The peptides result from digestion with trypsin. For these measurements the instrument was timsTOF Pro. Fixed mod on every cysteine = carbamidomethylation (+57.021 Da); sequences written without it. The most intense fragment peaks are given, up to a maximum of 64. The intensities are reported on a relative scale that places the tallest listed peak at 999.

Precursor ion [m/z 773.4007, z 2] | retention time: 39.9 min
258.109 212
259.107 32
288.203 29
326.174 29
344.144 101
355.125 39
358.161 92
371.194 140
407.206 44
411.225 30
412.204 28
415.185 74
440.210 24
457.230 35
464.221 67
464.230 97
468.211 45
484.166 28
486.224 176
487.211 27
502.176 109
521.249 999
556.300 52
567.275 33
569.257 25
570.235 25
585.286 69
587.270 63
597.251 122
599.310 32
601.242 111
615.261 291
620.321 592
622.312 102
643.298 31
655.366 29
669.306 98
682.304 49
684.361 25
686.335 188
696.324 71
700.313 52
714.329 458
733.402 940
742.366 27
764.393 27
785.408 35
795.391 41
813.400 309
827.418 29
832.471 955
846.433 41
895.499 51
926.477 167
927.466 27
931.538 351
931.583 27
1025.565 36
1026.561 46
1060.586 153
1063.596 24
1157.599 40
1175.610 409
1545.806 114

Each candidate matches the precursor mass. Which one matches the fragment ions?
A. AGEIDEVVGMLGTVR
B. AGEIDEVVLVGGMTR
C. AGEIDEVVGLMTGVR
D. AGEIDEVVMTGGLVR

Option B, AGEIDEVVLVGGMTR. The number of matched b and y ions is 11 for A, 17 for B, 11 for C and 11 for D.

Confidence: confident
Peak labels: 407.206 is y3, 464.230 is y4, 521.249 is y5, 620.321 is y6, 733.402 is y7, 832.471 is y8, 931.538 is y9, 1060.586 is y10, 1175.610 is y11, 258.109 is b3, 371.194 is b4, 486.224 is b5, 615.261 is b6, 714.329 is b7, 813.400 is b8, 926.477 is b9, 1025.565 is b10, 1157.599 is y11-H2O, 468.211 is b5-H2O, 597.251 is b6-H2O, 696.324 is b7-H2O, 795.391 is b8-H2O, 587.270 is a6, 686.335 is a7, 785.408 is a8, 764.393 is precursor-H2O^2, 344.144 is int DEV, 358.161 is int EID, 415.185 is int GEID, 457.230 is int IDEV, 1026.561 is b10 13C